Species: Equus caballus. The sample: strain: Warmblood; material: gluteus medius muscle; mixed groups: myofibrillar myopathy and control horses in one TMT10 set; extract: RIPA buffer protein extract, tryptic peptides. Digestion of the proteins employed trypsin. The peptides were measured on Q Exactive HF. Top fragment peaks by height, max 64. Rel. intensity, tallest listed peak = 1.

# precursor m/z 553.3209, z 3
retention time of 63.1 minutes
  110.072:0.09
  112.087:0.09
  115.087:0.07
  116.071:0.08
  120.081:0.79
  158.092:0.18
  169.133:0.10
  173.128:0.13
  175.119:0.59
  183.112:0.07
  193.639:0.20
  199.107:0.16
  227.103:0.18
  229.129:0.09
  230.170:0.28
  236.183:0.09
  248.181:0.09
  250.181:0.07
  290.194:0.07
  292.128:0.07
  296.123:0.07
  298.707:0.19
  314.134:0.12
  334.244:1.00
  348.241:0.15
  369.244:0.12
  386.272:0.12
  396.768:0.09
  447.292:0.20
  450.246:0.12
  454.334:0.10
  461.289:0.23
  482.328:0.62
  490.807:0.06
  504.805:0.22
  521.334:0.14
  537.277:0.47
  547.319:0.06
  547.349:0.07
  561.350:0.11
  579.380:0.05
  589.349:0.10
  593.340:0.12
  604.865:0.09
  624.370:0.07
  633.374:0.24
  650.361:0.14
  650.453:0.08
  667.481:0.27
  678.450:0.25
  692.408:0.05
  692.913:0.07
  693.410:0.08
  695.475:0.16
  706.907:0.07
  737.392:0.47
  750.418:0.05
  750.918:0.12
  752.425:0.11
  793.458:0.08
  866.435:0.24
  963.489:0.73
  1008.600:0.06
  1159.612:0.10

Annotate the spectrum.
- imm(R-17), 112.09
- imm(F), 120.08
- y1-17, 158.09
- y1, 175.12
- b1^2, 193.64
- int. PE-28, 199.11
- int. PE, 227.10
- y2-17, 229.13
- tag ion, 230.17
- b2^2, 250.18
- b3-17^2, 290.19
- int. SGF, 292.13
- int. PES-18, 296.12
- b3^2, 298.71
- int. PES, 314.13
- b4^2, 348.24
- b1, 386.27
- b5^2, 396.77
- y4, 450.25
- b6^2, 461.29
- b2-17, 482.33
- b7^2, 504.81
- y5, 537.28
- precursor-18^3, 547.32
- b8^2, 561.35
- b3-17, 579.38
- b9^2, 604.87
- b10-18^2, 624.37
- b10^2, 633.37
- y6, 650.36
- a4, 667.48
- b4-17, 678.45
- b4, 695.48
- b11^2, 706.91
- y7, 737.39
- y8, 866.44
- y9, 963.49
- b7, 1008.60
- y11, 1159.61

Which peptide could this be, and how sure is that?
(+229.16)-RLPVPESISGFAR
ID confidence: 0.99

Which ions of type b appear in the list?
b1, b2, b3, b4, b5, b6, b7, b8, b9, b10 and b11.

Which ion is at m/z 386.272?
The ion b1 accounts for m/z 386.272: the first residue (R), charge 1+.

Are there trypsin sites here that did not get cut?
1, on the C-terminal side of R1.

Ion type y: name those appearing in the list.
y1, y4, y5, y6, y7, y8, y9 and y11.